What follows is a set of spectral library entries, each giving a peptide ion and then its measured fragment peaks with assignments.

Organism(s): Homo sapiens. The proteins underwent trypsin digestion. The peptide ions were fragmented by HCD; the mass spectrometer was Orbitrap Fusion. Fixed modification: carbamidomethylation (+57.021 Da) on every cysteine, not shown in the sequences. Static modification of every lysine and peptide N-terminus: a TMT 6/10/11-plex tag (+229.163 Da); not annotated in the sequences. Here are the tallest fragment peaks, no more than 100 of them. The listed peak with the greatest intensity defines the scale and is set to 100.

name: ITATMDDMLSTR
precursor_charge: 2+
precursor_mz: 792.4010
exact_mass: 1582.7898
peaks:
- {moz: 120.0805, abundance: 9}
- {moz: 136.0749, abundance: 4}
- {moz: 155.0806, abundance: 2}
- {moz: 158.0922, abundance: 10, label: "y1-17"}
- {moz: 159.0903, abundance: 3}
- {moz: 161.0923, abundance: 3, label: "ST-28 internal"}
- {moz: 171.0772, abundance: 2, label: "ST-18 internal"}
- {moz: 173.1492, abundance: 6}
- {moz: 175.1186, abundance: 34, label: "y1"}
- {moz: 175.1558, abundance: 6}
- {moz: 185.3977, abundance: 2}
- {moz: 185.8161, abundance: 3}
- {moz: 186.1540, abundance: 2}
- {moz: 188.1590, abundance: 9}
- {moz: 189.0873, abundance: 5, label: "ST internal"}
- {moz: 217.0803, abundance: 3}
- {moz: 226.2704, abundance: 25}
- {moz: 229.1657, abundance: 5}
- {moz: 230.1406, abundance: 6}
- {moz: 230.1696, abundance: 100, label: "tag ion"}
- {moz: 248.1810, abundance: 7}
- {moz: 259.1394, abundance: 7, label: "y2-17"}
- {moz: 274.1386, abundance: 2, label: "TAT internal"}
- {moz: 276.1661, abundance: 6, label: "y2"}
- {moz: 310.1508, abundance: 3}
- {moz: 315.2587, abundance: 29, label: "a1"}
- {moz: 316.1483, abundance: 2}
- {moz: 325.7135, abundance: 2}
- {moz: 328.1629, abundance: 2}
- {moz: 343.2525, abundance: 30, label: "b1"}
- {moz: 345.1956, abundance: 15}
- {moz: 346.1709, abundance: 9, label: "y3-17"}
- {moz: 362.1003, abundance: 5, label: "MDD internal"}
- {moz: 363.1991, abundance: 4, label: "y3"}
- {moz: 376.2752, abundance: 8}
- {moz: 377.2678, abundance: 2}
- {moz: 393.1868, abundance: 3}
- {moz: 400.2722, abundance: 4}
- {moz: 426.2910, abundance: 2, label: "b2-18"}
- {moz: 433.2949, abundance: 5}
- {moz: 434.3043, abundance: 3}
- {moz: 443.3163, abundance: 2}
- {moz: 444.3029, abundance: 14, label: "b2"}
- {moz: 459.2519, abundance: 3, label: "y4-17"}
- {moz: 463.1501, abundance: 4, label: "TMDD internal"}
- {moz: 463.3035, abundance: 4}
- {moz: 476.2801, abundance: 4, label: "y4"}
- {moz: 489.3552, abundance: 3}
- {moz: 515.3401, abundance: 10, label: "b3"}
- {moz: 532.3627, abundance: 3}
- {moz: 576.3844, abundance: 3}
- {moz: 589.3177, abundance: 3, label: "y5-18"}
- {moz: 590.3046, abundance: 3, label: "y5-17"}
- {moz: 598.3748, abundance: 3, label: "b4-18"}
- {moz: 607.3209, abundance: 52, label: "y5"}
- {moz: 616.3835, abundance: 14, label: "b4"}
- {moz: 635.2324, abundance: 4}
- {moz: 691.4602, abundance: 4}
- {moz: 722.3489, abundance: 28, label: "y6"}
- {moz: 747.4267, abundance: 3, label: "b5"}
- {moz: 760.4224, abundance: 3}
- {moz: 770.3904, abundance: 4}
- {moz: 783.3951, abundance: 7, label: "precursor-18^2+"}
- {moz: 804.3845, abundance: 4}
- {moz: 862.4578, abundance: 12, label: "b6"}
- {moz: 863.4501, abundance: 4}
- {moz: 864.4702, abundance: 3}
- {moz: 933.4427, abundance: 4}
- {moz: 968.4150, abundance: 5, label: "y8"}
- {moz: 977.4830, abundance: 43, label: "b7"}
- {moz: 1069.4642, abundance: 9, label: "y9"}
- {moz: 1108.5173, abundance: 15, label: "b8"}
- {moz: 1140.4982, abundance: 12, label: "y10"}
- {moz: 1141.4854, abundance: 3}
- {moz: 1197.5327, abundance: 3}
- {moz: 1221.6084, abundance: 4, label: "b9"}
- {moz: 1238.7142, abundance: 3}
- {moz: 1241.5458, abundance: 28, label: "y11"}
- {moz: 1354.6388, abundance: 7}
- {moz: 1382.6339, abundance: 7}
- {moz: 1384.6661, abundance: 3}
- {moz: 1385.6392, abundance: 3}
- {moz: 1408.6577, abundance: 4}
- {moz: 1409.6708, abundance: 5, label: "b11"}
- {moz: 1412.6398, abundance: 3}
- {moz: 1425.6920, abundance: 9}
- {moz: 1426.6688, abundance: 28}
Posterior probability: 99%

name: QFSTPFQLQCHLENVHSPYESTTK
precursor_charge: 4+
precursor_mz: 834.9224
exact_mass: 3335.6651
peaks:
- {moz: 120.0802, abundance: 10, label: "imm F"}
- {moz: 136.0754, abundance: 22, label: "imm Y"}
- {moz: 157.0970, abundance: 7, label: "SP-28 internal"}
- {moz: 179.0923, abundance: 5}
- {moz: 185.0919, abundance: 8, label: "SP internal"}
- {moz: 217.1321, abundance: 11, label: "PF-28 internal"}
- {moz: 225.0981, abundance: 16, label: "HS internal"}
- {moz: 226.2601, abundance: 10}
- {moz: 230.1696, abundance: 52, label: "tag ion"}
- {moz: 233.1278, abundance: 41, label: "PY-28 internal"}
- {moz: 242.1492, abundance: 6, label: "QL internal"}
- {moz: 245.1284, abundance: 8, label: "PF internal"}
- {moz: 248.1805, abundance: 9}
- {moz: 251.1506, abundance: 7, label: "HL internal"}
- {moz: 261.1229, abundance: 23, label: "PY internal"}
- {moz: 262.1541, abundance: 9}
- {moz: 270.1021, abundance: 5, label: "CH-28 internal"}
- {moz: 287.6635, abundance: 6}
- {moz: 293.1133, abundance: 5, label: "YE internal"}
- {moz: 298.0949, abundance: 10, label: "CH internal"}
- {moz: 329.1796, abundance: 6}
- {moz: 330.2318, abundance: 6, label: "a1"}
- {moz: 338.1876, abundance: 4}
- {moz: 348.1559, abundance: 7, label: "SPY internal"}
- {moz: 358.2271, abundance: 22, label: "b1"}
- {moz: 373.1859, abundance: 23, label: "PFQ internal"}
- {moz: 376.2748, abundance: 36, label: "y1"}
- {moz: 386.7118, abundance: 7}
- {moz: 390.1637, abundance: 11, label: "PYE internal"}
- {moz: 395.7161, abundance: 7}
- {moz: 411.1799, abundance: 7, label: "CHL internal"}
- {moz: 477.1951, abundance: 6, label: "SPYE internal"}
- {moz: 477.3214, abundance: 37, label: "y2"}
- {moz: 494.2307, abundance: 7, label: "HLEN internal"}
- {moz: 505.2955, abundance: 16, label: "b2"}
- {moz: 522.2156, abundance: 5}
- {moz: 527.7840, abundance: 8, label: "y7^2+"}
- {moz: 533.2845, abundance: 4}
- {moz: 540.2228, abundance: 4, label: "CHLE internal"}
- {moz: 565.3085, abundance: 4}
- {moz: 567.2482, abundance: 4}
- {moz: 578.3685, abundance: 34, label: "y3"}
- {moz: 592.3287, abundance: 29, label: "b3"}
- {moz: 593.3104, abundance: 11}
- {moz: 629.3792, abundance: 5}
- {moz: 630.8235, abundance: 7, label: "y9-18^2+"}
- {moz: 631.3359, abundance: 5}
- {moz: 647.3849, abundance: 5, label: "y4-18"}
- {moz: 649.3497, abundance: 10}
- {moz: 654.2634, abundance: 5}
- {moz: 664.3809, abundance: 5}
- {moz: 665.3992, abundance: 84, label: "y4"}
- {moz: 675.3633, abundance: 26, label: "b4-18"}
- {moz: 693.3748, abundance: 100, label: "b4"}
- {moz: 695.3704, abundance: 8}
- {moz: 721.3650, abundance: 5}
- {moz: 727.4106, abundance: 4}
- {moz: 733.8728, abundance: 4}
- {moz: 746.3713, abundance: 4}
- {moz: 753.3350, abundance: 9}
- {moz: 756.8876, abundance: 6}
- {moz: 765.2932, abundance: 5}
- {moz: 765.4534, abundance: 14}
- {moz: 776.4353, abundance: 11, label: "y5-18"}
- {moz: 788.4002, abundance: 8}
- {moz: 794.4457, abundance: 49, label: "y5"}
- {moz: 802.4021, abundance: 16, label: "b11^2+"}
- {moz: 813.4416, abundance: 4}
- {moz: 817.4072, abundance: 5}
- {moz: 844.9435, abundance: 7}
- {moz: 858.4410, abundance: 6, label: "y13-18^2+"}
- {moz: 858.9380, abundance: 13, label: "b12^2+"}
- {moz: 864.3781, abundance: 5}
- {moz: 909.4847, abundance: 8}
- {moz: 923.4589, abundance: 23, label: "b13^2+"}
- {moz: 937.4973, abundance: 33, label: "b6"}
- {moz: 957.5043, abundance: 25, label: "y6"}
- {moz: 957.9661, abundance: 6}
- {moz: 958.4927, abundance: 16}
- {moz: 966.4832, abundance: 9}
- {moz: 971.9732, abundance: 6, label: "b14-17^2+"}
- {moz: 980.4822, abundance: 43, label: "b14^2+"}
- {moz: 1006.9946, abundance: 5, label: "y15-18^2+"}
- {moz: 1007.4914, abundance: 7, label: "y15-18^2+ 13C"}
- {moz: 1008.0068, abundance: 8}
- {moz: 1016.0216, abundance: 10}
- {moz: 1016.5064, abundance: 12}
- {moz: 1021.5125, abundance: 6, label: "b15-17^2+"}
- {moz: 1030.0195, abundance: 26, label: "b15^2+"}
- {moz: 1036.5448, abundance: 8, label: "y7-18"}
- {moz: 1054.5580, abundance: 79, label: "y7"}
- {moz: 1065.5563, abundance: 31, label: "b7"}
- {moz: 1123.5731, abundance: 5, label: "y8-18"}
- {moz: 1133.5607, abundance: 6, label: "b17-17^2+"}
- {moz: 1141.5881, abundance: 27, label: "y8"}
- {moz: 1178.6405, abundance: 16, label: "b8"}
- {moz: 1260.6388, abundance: 5, label: "y9-18"}
- {moz: 1278.6483, abundance: 12, label: "y9"}
- {moz: 1306.6832, abundance: 11, label: "b9"}
- {moz: 1466.7162, abundance: 11, label: "b10"}
Posterior probability: 99%